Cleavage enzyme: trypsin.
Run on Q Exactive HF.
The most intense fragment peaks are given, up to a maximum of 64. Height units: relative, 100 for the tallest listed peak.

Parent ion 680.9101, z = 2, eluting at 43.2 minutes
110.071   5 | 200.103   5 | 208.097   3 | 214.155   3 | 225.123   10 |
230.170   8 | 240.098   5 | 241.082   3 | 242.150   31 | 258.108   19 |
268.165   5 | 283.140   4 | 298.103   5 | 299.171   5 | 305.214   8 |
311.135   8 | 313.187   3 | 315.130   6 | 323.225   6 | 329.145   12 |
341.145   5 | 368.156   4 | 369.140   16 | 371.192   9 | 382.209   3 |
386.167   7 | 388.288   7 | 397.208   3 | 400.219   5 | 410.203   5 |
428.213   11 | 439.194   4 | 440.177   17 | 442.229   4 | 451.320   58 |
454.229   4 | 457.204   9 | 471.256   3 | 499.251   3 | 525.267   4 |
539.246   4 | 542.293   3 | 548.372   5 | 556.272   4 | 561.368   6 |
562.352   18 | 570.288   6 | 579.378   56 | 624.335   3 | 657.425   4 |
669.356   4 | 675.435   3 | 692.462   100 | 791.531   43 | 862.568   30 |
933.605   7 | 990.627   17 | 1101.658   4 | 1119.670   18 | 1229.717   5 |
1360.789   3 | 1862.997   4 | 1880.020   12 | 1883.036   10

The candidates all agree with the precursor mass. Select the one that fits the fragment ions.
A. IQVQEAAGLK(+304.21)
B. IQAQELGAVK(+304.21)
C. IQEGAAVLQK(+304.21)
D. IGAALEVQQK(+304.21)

C fits best. Matched b and y fragment ions: 5 for A, 6 for B, 14 for C and 5 for D.

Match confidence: 99%
Labelled peaks:
200.103,GAA internal
214.155,a2
225.123,b2-NH3
240.098,QE-H2O internal
242.150,b2
258.108,QE internal
299.171,GAAV internal
305.214,whole tag
315.130,QEG internal
329.145,EGAA internal
371.192,b3
386.167,QEGA internal
400.219,a4
410.203,b4-H2O
428.213,b4
451.320,y1
471.256,a5
499.251,b5
542.293,a6
561.368,y2-H2O
562.352,y2-NH3
570.288,b6
579.378,y2
669.356,b7
675.435,y3-NH3
692.462,y3
791.531,y4
862.568,y5
933.605,y6
990.627,y7
1101.658,y8-H2O
1119.670,y8
1229.717,y9-H2O